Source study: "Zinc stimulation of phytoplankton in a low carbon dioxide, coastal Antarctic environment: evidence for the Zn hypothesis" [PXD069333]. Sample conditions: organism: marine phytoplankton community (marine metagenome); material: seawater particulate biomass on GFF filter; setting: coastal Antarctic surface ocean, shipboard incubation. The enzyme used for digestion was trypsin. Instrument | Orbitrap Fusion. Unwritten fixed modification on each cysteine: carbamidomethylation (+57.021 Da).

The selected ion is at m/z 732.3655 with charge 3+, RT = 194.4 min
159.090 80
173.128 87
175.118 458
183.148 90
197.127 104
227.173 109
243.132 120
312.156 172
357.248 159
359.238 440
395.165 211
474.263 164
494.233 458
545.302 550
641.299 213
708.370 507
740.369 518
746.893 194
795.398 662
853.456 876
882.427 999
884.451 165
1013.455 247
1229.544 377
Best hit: EQHVFVILTDMSSYADALR
Confidence in the match: near certain, 99%
Modified residues: none
Chemical formula: C97H151N25O31S
Error: +0.8 ppm
Explained intensity: 85%
Cleavages seen: 14 of 18
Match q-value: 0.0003
Residues the ladder does not order: E1-H3, T9-D10, A17-L18
Annotated peaks: y1 +R at 175.118, y3 +AL at 359.238, y4 +D at 474.263, y5 +A at 545.302, y6 +Y at 708.370, y7 +S at 795.398, y8 +S at 882.427, y9 +M at 1013.455, y11 +TD at 1229.544, b3 +EQH at 395.165, b4 +V at 494.233, b5 +F at 641.299, b6 +V at 740.369, b7 +I at 853.456, int IL at 227.173